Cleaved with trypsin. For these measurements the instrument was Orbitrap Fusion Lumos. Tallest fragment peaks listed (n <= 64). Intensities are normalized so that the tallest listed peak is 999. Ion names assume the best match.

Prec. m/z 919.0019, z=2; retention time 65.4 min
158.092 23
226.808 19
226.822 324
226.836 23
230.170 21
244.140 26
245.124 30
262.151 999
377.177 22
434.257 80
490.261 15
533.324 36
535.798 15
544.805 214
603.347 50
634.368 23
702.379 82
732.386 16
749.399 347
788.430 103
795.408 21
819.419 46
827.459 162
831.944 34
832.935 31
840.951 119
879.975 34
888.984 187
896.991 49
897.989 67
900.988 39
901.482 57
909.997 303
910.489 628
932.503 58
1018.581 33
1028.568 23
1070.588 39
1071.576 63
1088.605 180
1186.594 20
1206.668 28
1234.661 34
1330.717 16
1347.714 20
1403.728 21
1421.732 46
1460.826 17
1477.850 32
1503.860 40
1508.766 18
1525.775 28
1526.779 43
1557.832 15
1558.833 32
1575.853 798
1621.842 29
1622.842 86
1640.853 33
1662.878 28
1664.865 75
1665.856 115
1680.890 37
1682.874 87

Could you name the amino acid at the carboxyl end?
Arginine (R)

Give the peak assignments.
262.151 is y2 +SR, 377.177 is y3 +D, 490.261 is y4 +L, 603.347 is y5 +L, 732.386 is y6 +E, 819.419 is y7 +S, 1088.605 is y9 +LR, 544.805 is y9²⁺, 702.379 is y12²⁺ +VTD, 434.257 is b1 +[+304.2071]-Q[+0.9840], 533.324 is b2 +V, 634.368 is b3 +T, 749.399 is b4 +D, 1018.581 is b6 +LR, 1234.661 is b8 +SE, 1460.826 is b10 +LL, 1575.853 is b11 +D, 788.430 is b11²⁺, 1662.878 is b12 +S, 831.944 is b12²⁺, 158.092 is y1-NH3, 244.140 is y2-H2O, 245.124 is y2-NH3, 1070.588 is y9-H2O, 1071.576 is y9-NH3, 535.798 is y9-H2O²⁺, 1186.594 is y10-NH3, 1330.717 is b9-NH3, 1557.832 is b11-H2O, 1558.833 is b11-NH3, 1206.668 is a8, 909.997 is p-H2O²⁺, 910.489 is p-NH3²⁺

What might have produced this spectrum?
[+304.2071]-Q[+0.9840]VTDLRSELLDSR
Confidence in the match: very strong, 99%

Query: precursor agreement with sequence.
Calc. m/z 919.0029, error -1.1 ppm.

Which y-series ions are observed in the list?
y2, y3, y4, y5, y6, y7, y9 and y12.

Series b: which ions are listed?
b1, b2, b3, b4, b6, b8, b10, b11 and b12.

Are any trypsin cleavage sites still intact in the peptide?
Missed cleavages: 1; C-terminal to R6.